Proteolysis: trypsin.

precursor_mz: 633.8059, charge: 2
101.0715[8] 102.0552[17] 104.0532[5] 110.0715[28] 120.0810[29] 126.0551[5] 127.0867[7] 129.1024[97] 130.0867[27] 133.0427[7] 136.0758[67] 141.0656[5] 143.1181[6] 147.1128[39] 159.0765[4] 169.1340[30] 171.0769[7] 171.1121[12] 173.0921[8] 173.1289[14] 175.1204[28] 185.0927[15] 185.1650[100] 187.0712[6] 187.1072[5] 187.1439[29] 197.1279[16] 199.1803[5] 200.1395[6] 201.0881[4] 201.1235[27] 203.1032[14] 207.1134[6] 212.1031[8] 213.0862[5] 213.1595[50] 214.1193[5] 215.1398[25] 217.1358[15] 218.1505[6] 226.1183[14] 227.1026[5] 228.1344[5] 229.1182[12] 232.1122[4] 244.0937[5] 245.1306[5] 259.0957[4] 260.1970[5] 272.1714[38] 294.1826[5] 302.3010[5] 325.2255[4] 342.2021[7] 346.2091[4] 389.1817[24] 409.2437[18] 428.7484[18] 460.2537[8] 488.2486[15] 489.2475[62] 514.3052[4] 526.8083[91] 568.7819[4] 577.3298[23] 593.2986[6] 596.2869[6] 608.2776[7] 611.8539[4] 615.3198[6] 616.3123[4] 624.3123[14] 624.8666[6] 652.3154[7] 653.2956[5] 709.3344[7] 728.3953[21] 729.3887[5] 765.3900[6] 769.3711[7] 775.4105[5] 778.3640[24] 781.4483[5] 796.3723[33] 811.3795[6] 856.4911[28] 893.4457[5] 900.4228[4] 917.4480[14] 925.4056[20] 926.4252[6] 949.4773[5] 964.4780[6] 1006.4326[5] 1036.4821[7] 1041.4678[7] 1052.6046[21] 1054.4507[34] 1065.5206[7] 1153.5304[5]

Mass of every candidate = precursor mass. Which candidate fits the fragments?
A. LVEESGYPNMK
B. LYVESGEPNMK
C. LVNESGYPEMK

A, sequence LVEESGYPNMK. Match counts for b and y ions: 11 for A, 4 for B and 5 for C.

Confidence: very high, 99%
Labelled peaks:
| m/z | ion |
|---|---|
| 185.1650 | a2 |
| 129.1024 | y1-H2O |
| 136.0758 | imm. Y |
| 489.2475 | y4 |
| 213.1595 | b2 |
| 147.1128 | y1 |
| 1054.4507 | y9 |
| 796.3723 | y7 |
| 130.0867 | y1-NH3 |
| 778.3640 | b7 |
| 925.4056 | y8 |
| 102.0552 | imm. E |
| 709.3344 | y6 |
| 652.3154 | y5 |
| 342.2021 | b3 |
| 104.0532 | imm. M |
| 1153.5304 | y10 |